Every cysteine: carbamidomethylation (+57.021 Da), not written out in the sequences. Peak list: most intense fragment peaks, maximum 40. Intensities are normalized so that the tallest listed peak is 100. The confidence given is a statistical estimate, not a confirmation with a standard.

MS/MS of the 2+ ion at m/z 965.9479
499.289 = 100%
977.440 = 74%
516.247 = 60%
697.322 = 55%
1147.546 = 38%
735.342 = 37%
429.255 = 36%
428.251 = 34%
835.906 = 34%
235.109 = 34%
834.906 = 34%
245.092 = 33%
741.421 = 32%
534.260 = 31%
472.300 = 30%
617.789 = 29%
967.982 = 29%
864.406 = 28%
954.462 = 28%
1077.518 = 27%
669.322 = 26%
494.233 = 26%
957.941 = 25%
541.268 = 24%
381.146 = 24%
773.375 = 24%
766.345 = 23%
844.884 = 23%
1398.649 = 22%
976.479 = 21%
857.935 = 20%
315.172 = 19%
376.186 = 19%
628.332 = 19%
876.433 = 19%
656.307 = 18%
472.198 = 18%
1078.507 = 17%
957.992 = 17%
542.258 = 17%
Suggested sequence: DFLSAYSAVNQGHCHPK
How sure: 90%
Not ruled out: none close
PTMs: only the fixed ones
Precursor mass error: +1.1 ppm
Intensity explained: 40%
Residues whose order the peaks leave open: D1-F2, S4-A5, A8-V9, N10-Q11, G12-K17
Marked peaks:
- y6, 735.342
- y8, 977.440
- y10, 1147.546
- y11++, 617.789
- y15++, 834.906
- b3, 376.186
- b5, 534.260
- b6, 697.322
- b9, 954.462
- b2-H2O, 245.092
- b5-H2O, 516.247
- b7-H2O, 766.345
- a2, 235.109

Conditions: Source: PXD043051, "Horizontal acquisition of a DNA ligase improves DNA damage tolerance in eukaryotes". Derived from Adineta vaga. Conditions of this sample: material: whole animal soluble protein extract. The proteins had been digested by trypsin. Instrument used: timsTOF Pro.